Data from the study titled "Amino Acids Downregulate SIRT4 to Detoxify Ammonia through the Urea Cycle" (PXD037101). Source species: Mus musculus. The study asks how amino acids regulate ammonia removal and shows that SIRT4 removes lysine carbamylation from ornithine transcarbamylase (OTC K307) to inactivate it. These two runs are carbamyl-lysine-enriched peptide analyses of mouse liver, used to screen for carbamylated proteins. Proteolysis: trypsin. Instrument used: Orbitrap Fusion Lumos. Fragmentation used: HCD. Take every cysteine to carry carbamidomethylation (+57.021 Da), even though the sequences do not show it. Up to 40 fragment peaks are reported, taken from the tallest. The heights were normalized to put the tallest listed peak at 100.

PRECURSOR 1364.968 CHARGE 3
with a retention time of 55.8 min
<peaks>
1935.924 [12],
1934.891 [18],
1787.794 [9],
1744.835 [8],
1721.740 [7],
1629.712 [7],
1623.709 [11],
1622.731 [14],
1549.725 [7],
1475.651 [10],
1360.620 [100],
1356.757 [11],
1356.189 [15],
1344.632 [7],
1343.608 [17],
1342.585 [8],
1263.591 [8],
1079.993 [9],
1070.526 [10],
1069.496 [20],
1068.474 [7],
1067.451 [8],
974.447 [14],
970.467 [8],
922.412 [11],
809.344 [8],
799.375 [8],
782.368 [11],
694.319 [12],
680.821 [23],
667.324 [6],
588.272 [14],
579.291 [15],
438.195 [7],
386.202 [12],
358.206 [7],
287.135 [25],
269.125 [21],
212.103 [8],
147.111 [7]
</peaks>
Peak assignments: y1 147.111 | PN internal 212.103 | b3-H2O 269.125 | b3 287.135 | b4 386.202 | y5 579.291 | PGHFLD internal 667.324 | y12++ 680.821 | y6 694.319 | y7 809.344 | y8 922.412 | y17++ 974.447 | y9 1069.496 | y19++ 1079.993 | y11 1263.591 | y12-NH3 1343.608 | y12 1360.620 | y13 1475.651 | y14 1622.731 | y29-NH3++ 1629.712 | b18 1934.891
Peptide: GTQVMTSLTSVLHDSTEFPNPEVFDPGHFLDDNGNFK
How sure: 0.90
Next best: n/a
Calculated mass: 4091.8847 Da
Explained intensity: 68%
Bonds covered: 14 of 36
Precursor neutral mass: 4091.882 Da
Stretches of unproven order: G1-Q3, M5-F18, P19-N20, P21-V23, G27-H28, N33-F36